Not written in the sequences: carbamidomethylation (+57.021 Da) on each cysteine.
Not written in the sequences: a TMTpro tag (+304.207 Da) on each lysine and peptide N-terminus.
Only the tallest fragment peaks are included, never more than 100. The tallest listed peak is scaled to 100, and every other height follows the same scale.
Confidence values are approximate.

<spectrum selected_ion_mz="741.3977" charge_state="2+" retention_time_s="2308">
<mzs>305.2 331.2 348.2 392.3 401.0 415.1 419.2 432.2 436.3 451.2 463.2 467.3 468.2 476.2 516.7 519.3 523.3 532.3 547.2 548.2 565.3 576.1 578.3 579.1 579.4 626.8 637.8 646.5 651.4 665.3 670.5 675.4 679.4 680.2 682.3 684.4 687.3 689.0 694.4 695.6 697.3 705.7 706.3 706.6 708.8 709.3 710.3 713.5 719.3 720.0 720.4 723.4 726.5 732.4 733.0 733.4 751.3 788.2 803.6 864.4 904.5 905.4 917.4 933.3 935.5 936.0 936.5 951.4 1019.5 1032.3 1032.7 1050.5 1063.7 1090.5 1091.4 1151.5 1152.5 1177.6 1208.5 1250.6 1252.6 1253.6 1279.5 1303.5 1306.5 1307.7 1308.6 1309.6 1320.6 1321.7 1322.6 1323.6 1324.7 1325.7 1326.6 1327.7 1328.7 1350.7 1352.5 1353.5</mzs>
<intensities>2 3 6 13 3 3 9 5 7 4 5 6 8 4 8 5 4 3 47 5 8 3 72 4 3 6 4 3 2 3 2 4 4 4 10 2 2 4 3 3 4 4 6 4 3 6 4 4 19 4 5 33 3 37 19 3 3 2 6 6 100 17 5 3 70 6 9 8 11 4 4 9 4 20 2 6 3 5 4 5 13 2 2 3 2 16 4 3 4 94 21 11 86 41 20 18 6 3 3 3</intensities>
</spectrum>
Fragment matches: 331.2 = y3, 392.3 = b1, 432.2 = y4, 463.2 = b2, 578.3 = b3, 651.4 = a4, 679.4 = b4, 719.3 = b5-17, 732.4 = precursor-18^2, 864.4 = b6, 904.5 = y9, 905.4 = y9 M+1, 951.4 = b7, 1019.5 = y10, 1050.5 = b8, 1090.5 = y11, 1091.4 = y11 M+1, 1151.5 = b9, 1152.5 = b9 M+1, 1307.7 = b11, 1308.6 = b11 M+1
Sequence: SADTGQSVTGVR
How sure: near certain, 99%
Chemical formula: C54[13C]7H105N17[15N]2O23
Intensity explained: 32%
Cleavages seen: 9 of 11
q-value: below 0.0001
Protein: DUF306 domain-containing protein (KY5_3889c, A0A291QBP1)
Residues: 39-50
Organism: Streptomyces formicae
Measured neutral mass: 1480.781 Da

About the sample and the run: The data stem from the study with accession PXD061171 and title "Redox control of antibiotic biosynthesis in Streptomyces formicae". The sample was obtained from Streptomyces formicae. Sample conditions: material: whole-cell biomass; medium: SFM agar; time: 5 days growth. Digestion was done with trypsin. Instrument and fragmentation method: Orbitrap Eclipse, CID. Fragments were measured at unit resolution, so match them within 0.5 m/z.